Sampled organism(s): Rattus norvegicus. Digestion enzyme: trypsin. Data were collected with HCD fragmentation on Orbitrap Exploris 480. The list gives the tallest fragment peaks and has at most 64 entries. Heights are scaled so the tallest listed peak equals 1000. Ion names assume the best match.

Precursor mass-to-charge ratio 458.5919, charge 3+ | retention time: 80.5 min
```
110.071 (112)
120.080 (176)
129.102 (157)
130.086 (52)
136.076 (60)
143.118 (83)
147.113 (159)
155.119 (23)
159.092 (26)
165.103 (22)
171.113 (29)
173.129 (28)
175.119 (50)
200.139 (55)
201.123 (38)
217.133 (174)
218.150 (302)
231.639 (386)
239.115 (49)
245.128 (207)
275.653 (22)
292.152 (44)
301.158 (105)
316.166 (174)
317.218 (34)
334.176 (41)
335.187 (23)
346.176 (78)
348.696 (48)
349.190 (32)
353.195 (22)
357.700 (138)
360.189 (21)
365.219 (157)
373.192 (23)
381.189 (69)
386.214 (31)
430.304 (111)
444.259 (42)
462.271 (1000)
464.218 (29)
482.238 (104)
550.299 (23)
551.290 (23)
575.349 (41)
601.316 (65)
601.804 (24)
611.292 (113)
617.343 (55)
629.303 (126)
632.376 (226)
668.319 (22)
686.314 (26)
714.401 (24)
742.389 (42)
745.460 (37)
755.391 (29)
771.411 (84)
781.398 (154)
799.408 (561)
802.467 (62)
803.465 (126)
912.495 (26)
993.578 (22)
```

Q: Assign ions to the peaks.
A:
  462.271 y4
  799.408 b8
  231.639 y4^2+
  218.150 y2
  632.376 y6
  245.128 internal PF
  120.080 immonium F
  217.133 internal PF-28
  316.166 internal PFA
  147.113 y1
  129.102 y1-18
  365.219 y3
  781.398 b8-18
  629.303 b6
  611.292 b6-18
  110.071 immonium H
  482.238 b5
  771.411 a8
  143.118 internal LG-28
  381.189 b4
  200.139 y2-18
  130.086 y1-17
  239.115 internal HT
  742.389 b7
  444.259 y4-18
  575.349 y5
  201.123 y2-17
  745.460 y7
  171.113 internal LG
  912.495 b9
  993.578 y9
  353.195 a4

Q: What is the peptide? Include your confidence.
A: SGVHTFLGIPFAK
Assignment confidence: near certain
Also possible: none

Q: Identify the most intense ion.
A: At m/z 462.271: y4, corresponding to the last 4 residues (PFAK), charge 1+.

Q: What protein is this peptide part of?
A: Pyrethroid hydrolase Ces2e (Ces2e, G3V7J5), residues 63 to 75 (other genes whose proteins hold it: 3).

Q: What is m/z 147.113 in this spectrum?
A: The ion y1 accounts for m/z 147.113: the last residue (K), charge 1+.

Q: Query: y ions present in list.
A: y1, y2, y3, y4, y5, y6, y7 and y9.